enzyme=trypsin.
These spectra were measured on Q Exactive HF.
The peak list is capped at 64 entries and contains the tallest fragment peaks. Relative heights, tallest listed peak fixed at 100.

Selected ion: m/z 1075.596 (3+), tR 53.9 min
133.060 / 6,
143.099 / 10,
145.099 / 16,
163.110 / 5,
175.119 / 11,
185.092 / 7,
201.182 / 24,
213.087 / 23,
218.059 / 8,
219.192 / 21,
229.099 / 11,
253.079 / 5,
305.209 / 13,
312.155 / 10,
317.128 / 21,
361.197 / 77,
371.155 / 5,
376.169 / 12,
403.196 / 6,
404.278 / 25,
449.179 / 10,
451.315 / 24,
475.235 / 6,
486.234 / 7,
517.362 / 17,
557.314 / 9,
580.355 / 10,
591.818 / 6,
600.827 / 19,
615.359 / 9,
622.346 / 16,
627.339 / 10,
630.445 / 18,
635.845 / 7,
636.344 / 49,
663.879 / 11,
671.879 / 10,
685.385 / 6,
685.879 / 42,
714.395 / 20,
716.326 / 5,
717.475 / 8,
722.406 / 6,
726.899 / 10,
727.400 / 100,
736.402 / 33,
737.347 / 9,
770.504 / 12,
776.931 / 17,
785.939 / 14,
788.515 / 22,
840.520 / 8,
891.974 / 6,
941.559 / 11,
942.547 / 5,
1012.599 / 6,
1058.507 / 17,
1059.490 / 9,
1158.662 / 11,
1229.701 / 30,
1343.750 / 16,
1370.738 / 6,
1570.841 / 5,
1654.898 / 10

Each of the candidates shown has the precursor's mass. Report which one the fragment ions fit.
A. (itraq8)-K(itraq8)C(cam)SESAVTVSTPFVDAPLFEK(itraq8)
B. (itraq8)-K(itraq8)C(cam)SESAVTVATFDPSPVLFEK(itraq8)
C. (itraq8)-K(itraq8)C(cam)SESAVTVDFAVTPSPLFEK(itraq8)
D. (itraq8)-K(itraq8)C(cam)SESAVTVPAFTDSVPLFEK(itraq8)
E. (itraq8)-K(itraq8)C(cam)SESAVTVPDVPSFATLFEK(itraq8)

(itraq8)-K(itraq8)C(cam)SESAVTVPDVPSFATLFEK(itraq8), option E.

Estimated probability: 0.99
Ions assigned:
ion	m/z
internal PS	185.092
internal PD	213.087
internal VPD	312.155
internal PSFA	403.196
y1	451.315
b4++	557.314
y2	580.355
b5-H2O++	591.818
b5++	600.827
b6-H2O++	627.339
b6++	636.344
b7++	685.879
b8-H2O++	727.400
b8++	736.402
b9-H2O++	776.931
b9++	785.939
y4	840.520
b11++	891.974
y5	941.559
y6	1012.599
y9	1343.750
b7	1370.738
b9	1570.841
y12	1654.898